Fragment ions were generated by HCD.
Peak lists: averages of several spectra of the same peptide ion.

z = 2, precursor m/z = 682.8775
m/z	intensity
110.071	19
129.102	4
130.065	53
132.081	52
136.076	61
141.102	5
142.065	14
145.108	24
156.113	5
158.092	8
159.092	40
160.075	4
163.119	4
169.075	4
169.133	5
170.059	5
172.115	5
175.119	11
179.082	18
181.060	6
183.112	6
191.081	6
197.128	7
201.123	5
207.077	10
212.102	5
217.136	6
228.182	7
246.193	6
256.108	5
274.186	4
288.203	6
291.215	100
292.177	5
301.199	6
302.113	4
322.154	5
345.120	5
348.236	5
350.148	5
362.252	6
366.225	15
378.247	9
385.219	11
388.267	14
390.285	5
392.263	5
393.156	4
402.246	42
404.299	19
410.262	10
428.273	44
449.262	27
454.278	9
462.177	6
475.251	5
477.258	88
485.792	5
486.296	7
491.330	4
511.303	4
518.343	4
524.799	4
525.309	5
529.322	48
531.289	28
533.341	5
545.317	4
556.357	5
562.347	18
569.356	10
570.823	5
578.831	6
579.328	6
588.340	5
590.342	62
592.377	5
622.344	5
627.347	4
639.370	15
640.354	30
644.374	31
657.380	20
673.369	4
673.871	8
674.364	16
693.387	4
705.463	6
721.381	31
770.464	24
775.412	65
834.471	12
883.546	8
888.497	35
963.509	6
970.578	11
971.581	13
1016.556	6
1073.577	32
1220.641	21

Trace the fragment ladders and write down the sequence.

The precursor at m/z 682.8775, charge 2+, has a neutral mass of 1363.740 Da.

The y-ion series, read from the C-terminus, with a start of 19.018 (water plus a proton):
y1 175.119: +156.101 = R
y2 288.203: +113.084 = L/I
y3 402.246: +114.043 = N
y4 531.289: +129.043 = E
y5 644.374: +113.085 = L/I
y6 775.412: +131.038 = M
y7 888.497: +113.085 = L/I
y8 1016.556: +128.059 = Q
y9 1073.577: +57.021 = G
Delta mass, final y ion to intact peptide (MH+): 291.17 = F with the terminal +144.10

b series (read from the N-terminus; start 1.007, a proton):
b1 292.177: +291.170 = F with the terminal +144.10
b3 477.258: +185.081 = a gap that could be A + N, or G + Q
b4 590.342: +113.084 = L/I
b5 721.381: +131.039 = M
b6 834.471: +113.090 = L/I
b7 963.509: +129.038 = E
From the last b ion to the whole peptide (MH+ - H2O): 383.23 = residues not identified by this step

The peptide comes out as (itraq4)-FGQIMIENLR, calculated mass 1363.740 Da. The steps do not tell L from I, so the letters chosen there are not shown by the ladders.

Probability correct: 99%
Annotation: 145.108 -> tag ion | 158.092 -> y1-17 | 175.119 -> y1 | 288.203 -> y2 | 292.177 -> b1 | 385.219 -> y3-17 | 402.246 -> y3 | 449.262 -> a3 | 477.258 -> b3 | 531.289 -> y4 | 562.347 -> a4 | 590.342 -> b4 | 627.347 -> y5-17 | 644.374 -> y5 | 673.871 -> p-18^2 | 674.364 -> p-17^2 | 693.387 -> a5 | 721.381 -> b5 | 775.412 -> y6 | 834.471 -> b6 | 888.497 -> y7 | 963.509 -> b7 | 1016.556 -> y8 | 1073.577 -> y9